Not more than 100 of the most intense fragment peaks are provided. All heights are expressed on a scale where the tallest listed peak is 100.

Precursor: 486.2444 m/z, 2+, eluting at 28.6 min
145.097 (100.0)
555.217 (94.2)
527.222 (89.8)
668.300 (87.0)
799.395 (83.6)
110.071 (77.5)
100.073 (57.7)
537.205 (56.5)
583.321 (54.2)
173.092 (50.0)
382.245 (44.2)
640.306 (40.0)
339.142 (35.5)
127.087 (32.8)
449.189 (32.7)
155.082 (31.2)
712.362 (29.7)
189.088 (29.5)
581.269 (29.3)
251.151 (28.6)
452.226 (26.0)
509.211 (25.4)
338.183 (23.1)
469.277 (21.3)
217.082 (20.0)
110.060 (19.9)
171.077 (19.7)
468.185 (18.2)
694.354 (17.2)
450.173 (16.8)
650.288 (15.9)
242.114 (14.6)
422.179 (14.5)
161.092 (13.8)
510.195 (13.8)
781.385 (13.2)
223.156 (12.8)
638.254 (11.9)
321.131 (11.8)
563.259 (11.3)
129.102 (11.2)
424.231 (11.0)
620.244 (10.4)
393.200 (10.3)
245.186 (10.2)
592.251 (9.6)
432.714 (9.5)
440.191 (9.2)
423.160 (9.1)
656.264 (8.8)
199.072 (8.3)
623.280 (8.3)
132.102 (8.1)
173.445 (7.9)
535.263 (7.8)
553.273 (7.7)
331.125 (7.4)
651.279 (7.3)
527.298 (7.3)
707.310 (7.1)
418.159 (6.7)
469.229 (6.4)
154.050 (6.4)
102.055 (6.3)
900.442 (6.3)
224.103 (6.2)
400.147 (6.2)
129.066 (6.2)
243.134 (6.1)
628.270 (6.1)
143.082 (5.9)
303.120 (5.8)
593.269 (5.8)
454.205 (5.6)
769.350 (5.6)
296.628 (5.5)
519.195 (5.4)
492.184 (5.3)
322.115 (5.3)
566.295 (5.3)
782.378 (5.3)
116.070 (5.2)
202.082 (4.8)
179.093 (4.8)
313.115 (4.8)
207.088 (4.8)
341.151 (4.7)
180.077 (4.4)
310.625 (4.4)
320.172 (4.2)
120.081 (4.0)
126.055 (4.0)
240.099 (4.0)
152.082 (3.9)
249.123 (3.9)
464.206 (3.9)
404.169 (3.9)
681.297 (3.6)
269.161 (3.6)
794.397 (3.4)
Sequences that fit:
- ATSENSHLL: 99%
Calculated monoisotopic mass: 970.4720 Da; Precursor mass error: +2.3 ppm; Matched intensity: 39%; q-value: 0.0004; Organism: Homo sapiens; Neutral mass: 970.474 Da; Order not shown by the fragments: none
Explained peaks: 102.055 (imm E); 110.071 (imm H); 132.102 (y_1); 145.097 (a_2); 155.082 (b_2-18); 173.092 (b_2); 242.114 (b_3-18); 245.186 (y_2); 313.115 (internal SEN-18); 320.172 (internal SHL-18); 321.131 (internal NSH-18); 331.125 (internal SEN); 338.183 (internal SHL); 339.142 (internal NSH); 382.245 (y_3); 418.159 (internal SENS); 452.226 (internal NSHL); 468.185 (internal ENSH); 469.277 (y_4); 566.295 (y_5-17); 583.321 (y_5); 694.354 (y_6-18); 712.362 (y_6); 781.385 (y_7-18); 799.395 (y_7); 900.442 (y_8)

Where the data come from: The sample material stems from Homo sapiens. Digestion protocol: none (no protease). MS/MS acquired on Orbitrap Fusion.